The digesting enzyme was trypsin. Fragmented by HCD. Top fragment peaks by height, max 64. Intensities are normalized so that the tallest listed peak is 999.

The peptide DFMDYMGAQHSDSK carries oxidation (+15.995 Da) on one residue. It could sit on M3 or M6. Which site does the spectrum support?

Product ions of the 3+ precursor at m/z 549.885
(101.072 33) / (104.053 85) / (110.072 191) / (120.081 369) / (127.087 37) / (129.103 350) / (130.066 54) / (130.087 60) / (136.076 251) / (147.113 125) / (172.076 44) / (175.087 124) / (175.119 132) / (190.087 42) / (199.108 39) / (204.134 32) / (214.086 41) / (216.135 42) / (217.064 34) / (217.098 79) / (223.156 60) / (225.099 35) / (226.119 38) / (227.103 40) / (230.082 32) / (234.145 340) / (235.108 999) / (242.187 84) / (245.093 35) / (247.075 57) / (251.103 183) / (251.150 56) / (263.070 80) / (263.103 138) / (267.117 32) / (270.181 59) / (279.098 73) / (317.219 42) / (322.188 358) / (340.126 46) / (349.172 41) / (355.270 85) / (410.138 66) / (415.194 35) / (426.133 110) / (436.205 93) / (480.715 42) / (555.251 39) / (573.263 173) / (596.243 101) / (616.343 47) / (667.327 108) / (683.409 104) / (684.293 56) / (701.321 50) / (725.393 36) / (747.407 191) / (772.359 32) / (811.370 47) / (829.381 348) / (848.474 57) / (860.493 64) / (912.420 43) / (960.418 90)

The site of modification is M3; the peptide is DFM[Oxidation]DYMGAQHSDSK. Fits M3, not M6: b3 at 410.138, y9++ at 480.715 and y9 at 960.418.

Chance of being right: 99%
Fragment annotation: 101.072 = imm. Q; 104.053 = imm. M; 110.072 = imm. H; 120.081 = imm. F; 129.103 = y1-H2O; 130.087 = y1-NH3; 136.076 = imm. Y; 147.113 = y1; 175.087 = y3++; 216.135 = y2-H2O; 225.099 = internal HS; 234.145 = y2; 235.108 = a2; 245.093 = b2-H2O; 251.103 = internal DY-CO; 263.070 = internal M[Oxidation]D; 263.103 = b2; 279.098 = internal DY; 340.126 = internal HSD; 349.172 = y3; 410.138 = b3; 415.194 = y8++; 426.133 = internal M[Oxidation]DY; 436.205 = y4; 480.715 = y9++; 555.251 = y5-H2O; 573.263 = y5; 684.293 = y6-NH3; 701.321 = y6; 772.359 = y7; 811.370 = y8-H2O; 829.381 = y8; 960.418 = y9